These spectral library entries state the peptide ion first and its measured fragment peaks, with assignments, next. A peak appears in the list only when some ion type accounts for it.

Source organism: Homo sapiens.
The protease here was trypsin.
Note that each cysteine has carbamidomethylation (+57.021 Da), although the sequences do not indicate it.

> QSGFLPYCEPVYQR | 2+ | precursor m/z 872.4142
- 1325.627	0.07 (y10 isotope)
- 1324.624	0.07 (y10)
- 1211.552	1.00 (y9)
- 1114.506	0.10 (y8)
- 1082.456	0.10 (b9)
- 951.441	0.08 (y7)
- 863.406	0.19 (parent-H2O 2+)
- 793.384	0.04 (b7)
- 791.407	0.04 (y6)
- 662.360	0.31 (y5)
- 606.278	0.21 (y9 2+)
- 597.770	0.05 (y9-NH3 2+)
- 550.193	0.05 (int PYCE)
- 533.273	0.30 (b5)
- 516.243	0.07 (b5-NH3)
- 515.253	0.11 (b5-H2O)
- 505.273	0.12 (a5)
- 466.240	0.09 (y3)
- 420.187	0.30 (b4)
- 405.214	0.17 (int SGFL)
- 403.158	0.27 (b4-NH3)
- 402.173	0.05 (b4-H2O)
- 255.109	0.03 (b3-H2O)
Conf.: almost certain, 99%

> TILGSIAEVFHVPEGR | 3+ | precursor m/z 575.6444
- 1140.585	0.33 (y10)
- 1122.589	0.10 (y10-H2O)
- 1069.536	0.19 (y9)
- 940.492	0.43 (y8)
- 841.423	0.50 (y7)
- 755.904	0.20 (y14 2+)
- 694.368	0.31 (y6)
- 670.843	0.30 (y12 2+)
- 557.298	1.00 (y5)
- 540.285	0.18 (y5-NH3)
- 458.232	0.74 (y4)
- 328.227	0.13 (b3)
- 314.166	0.19 (int IAE)
Conf.: highly likely, 90%